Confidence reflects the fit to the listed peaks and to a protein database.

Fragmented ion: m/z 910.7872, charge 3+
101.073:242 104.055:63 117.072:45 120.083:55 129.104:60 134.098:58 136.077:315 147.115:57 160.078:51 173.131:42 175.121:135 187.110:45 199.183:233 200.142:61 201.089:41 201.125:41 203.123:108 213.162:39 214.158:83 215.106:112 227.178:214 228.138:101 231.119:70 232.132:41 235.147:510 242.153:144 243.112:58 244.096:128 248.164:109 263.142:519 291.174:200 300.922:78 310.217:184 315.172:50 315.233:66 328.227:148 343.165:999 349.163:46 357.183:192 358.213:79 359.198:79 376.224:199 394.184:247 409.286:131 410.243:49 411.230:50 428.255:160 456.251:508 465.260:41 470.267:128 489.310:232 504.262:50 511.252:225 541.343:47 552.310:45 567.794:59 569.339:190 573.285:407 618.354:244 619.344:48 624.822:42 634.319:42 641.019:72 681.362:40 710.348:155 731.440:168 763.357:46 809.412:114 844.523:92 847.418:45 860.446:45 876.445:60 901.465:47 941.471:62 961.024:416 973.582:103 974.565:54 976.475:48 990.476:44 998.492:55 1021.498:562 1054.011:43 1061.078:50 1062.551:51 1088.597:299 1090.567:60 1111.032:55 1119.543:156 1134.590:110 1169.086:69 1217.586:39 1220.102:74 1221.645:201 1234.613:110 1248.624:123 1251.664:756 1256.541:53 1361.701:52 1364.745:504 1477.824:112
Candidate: YVMVNQNYEDLLNLPDVHPWDR
Match probability: 99%
Chemical formula: C123H180N32O37S | Theoretical neutral mass: 2729.2908 Da | Error: +17.9 ppm | Bonds covered: 14 of 21 | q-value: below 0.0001 | Precursor neutral mass: 2729.340 Da
Matched peaks: 101.07 imm(Q); 104.06 imm(M); 136.08 imm(Y); 175.12 y1; 235.15 a2; 263.14 b2; 394.18 b3; 511.25 y8++; 567.79 y9++; 573.29 y4; 624.82 y10++; 681.36 y11++; 710.35 y5; 809.41 y6; 941.47 y15++; 998.49 y16++; 1021.50 y8; 1054.01 y17-NH3++; 1111.03 y18-NH3++; 1119.54 y18++; 1134.59 y9; 1169.09 y19++; 1234.61 y20++; 1248.62 y10; 1256.54 b10; 1361.70 y11
Looks chimeric with: VDQIIYDELLEIQTK, charge 2, m/z 910.50; its peaks: 147.12 y1; 215.11 b2; 248.16 y2; 343.17 b3; 376.22 y3; 456.25 b4; 489.31 y4; 569.34 b5; 618.35 y5; 731.44 y6; 844.52 y7; 976.48 b8; 1088.60 y9; 1251.66 y10; 1364.75 y11; 1477.82 y12

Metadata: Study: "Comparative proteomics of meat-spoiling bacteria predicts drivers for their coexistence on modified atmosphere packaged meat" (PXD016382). Conditions of this sample: material: bacterial cells; medium: meat simulation medium; time: exponential growth phase. Cleavage enzyme: trypsin. Fragment spectra were generated by HCD and measured on Q Exactive HF-X.